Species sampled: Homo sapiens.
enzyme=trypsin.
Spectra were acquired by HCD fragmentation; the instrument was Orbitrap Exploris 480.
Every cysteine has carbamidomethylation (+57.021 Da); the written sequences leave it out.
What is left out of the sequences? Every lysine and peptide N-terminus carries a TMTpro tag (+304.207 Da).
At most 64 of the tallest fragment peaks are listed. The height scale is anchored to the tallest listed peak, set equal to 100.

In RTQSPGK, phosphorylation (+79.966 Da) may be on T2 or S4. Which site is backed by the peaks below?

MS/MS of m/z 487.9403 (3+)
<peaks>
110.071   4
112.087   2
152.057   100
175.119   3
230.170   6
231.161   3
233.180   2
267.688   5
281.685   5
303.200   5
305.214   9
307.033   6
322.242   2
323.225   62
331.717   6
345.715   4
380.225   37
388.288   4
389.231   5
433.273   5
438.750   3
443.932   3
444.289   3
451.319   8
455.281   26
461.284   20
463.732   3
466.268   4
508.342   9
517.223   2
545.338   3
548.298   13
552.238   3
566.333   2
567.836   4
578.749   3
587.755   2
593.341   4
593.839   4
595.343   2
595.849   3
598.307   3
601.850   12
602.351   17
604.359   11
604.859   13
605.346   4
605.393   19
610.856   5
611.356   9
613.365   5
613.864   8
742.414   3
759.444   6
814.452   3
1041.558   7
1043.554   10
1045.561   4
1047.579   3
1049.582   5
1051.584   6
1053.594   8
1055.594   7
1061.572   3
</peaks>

With the modification at S4, the peptide reads RTQS(+79.97)PGK. The fragment evidence, b(2)++ at 281.685 and b(3)++ at 345.715, agrees with S4 but not with T2.

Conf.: confident
Fragment matches:
mz,ion
451.32,y(1)
508.34,y(2)
605.39,y(3)
303.20,y(3)++
231.16,b(1)++
281.69,b(2)++
345.72,b(3)++
545.34,b(2)-NH3
759.44,b(4)-H3PO4
380.23,b(4)-H3PO4++
455.28,prec-H3PO4+++
112.09,Imm-R-NH3
305.21,whole tag